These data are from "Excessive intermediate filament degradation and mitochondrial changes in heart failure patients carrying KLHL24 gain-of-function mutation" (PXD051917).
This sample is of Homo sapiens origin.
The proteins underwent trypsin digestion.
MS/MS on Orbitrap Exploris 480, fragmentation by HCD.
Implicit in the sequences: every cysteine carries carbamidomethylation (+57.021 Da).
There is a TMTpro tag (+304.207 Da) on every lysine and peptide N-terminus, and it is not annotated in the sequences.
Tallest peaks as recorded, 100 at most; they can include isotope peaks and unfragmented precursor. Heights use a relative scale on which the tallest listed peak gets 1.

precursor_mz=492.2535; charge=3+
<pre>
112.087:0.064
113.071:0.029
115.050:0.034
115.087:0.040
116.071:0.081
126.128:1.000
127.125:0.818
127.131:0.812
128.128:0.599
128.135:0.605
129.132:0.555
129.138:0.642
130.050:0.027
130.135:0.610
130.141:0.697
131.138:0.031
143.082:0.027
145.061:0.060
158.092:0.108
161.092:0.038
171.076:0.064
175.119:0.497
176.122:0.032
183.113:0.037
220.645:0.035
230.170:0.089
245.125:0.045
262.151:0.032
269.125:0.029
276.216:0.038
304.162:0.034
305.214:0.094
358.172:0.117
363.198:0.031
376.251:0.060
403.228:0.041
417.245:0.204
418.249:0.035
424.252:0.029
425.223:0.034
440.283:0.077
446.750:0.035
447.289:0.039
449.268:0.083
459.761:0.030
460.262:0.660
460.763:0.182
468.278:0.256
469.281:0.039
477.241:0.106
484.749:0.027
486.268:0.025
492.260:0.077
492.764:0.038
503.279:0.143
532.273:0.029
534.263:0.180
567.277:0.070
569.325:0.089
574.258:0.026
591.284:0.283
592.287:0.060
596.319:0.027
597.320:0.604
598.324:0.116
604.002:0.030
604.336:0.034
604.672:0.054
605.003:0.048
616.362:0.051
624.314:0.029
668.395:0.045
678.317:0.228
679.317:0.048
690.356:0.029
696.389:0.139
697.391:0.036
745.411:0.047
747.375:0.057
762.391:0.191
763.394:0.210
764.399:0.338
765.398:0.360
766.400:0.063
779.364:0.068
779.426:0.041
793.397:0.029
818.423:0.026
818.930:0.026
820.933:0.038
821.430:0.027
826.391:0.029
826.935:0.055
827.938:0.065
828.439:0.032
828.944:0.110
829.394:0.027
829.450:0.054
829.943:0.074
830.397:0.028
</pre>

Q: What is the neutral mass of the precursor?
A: It is 1473.739 Da, since (m/z − 1.00728) × 3 gives that value.

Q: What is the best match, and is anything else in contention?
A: YEVTSGGGGTSR [99%]

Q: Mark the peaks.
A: 175.12 y1 | 262.15 y2 | 363.20 y3 | 477.24 y5 | 534.26 y6 | 591.28 y7 | 678.32 y8 | 779.36 y9 | 468.28 b1 | 597.32 b2 | 696.39 b3 | 158.09 y1-NH3 | 245.13 y2-NH3 | 574.26 y7-NH3 | 779.43 b4-H2O | 440.28 a1 | 569.33 a2 | 668.40 a3 | 112.09 imm R-NH3 | 305.21 intact tag | 126.13 tag reporter | 127.13 tag reporter | 127.13 tag reporter | 128.13 tag reporter | 128.14 tag reporter | 129.13 tag reporter | 129.14 tag reporter | 130.14 tag reporter | 130.14 tag reporter | 131.14 tag reporter | 176.12 y1 M+1 | 469.28 b1 M+1 | 592.29 y7 M+1 | 598.32 b2 M+1 | 679.32 y8 M+1 | 697.39 b3 M+1

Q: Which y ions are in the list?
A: y1, y2, y3, y5, y6, y7, y8 and y9.

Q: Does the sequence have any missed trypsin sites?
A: It has none.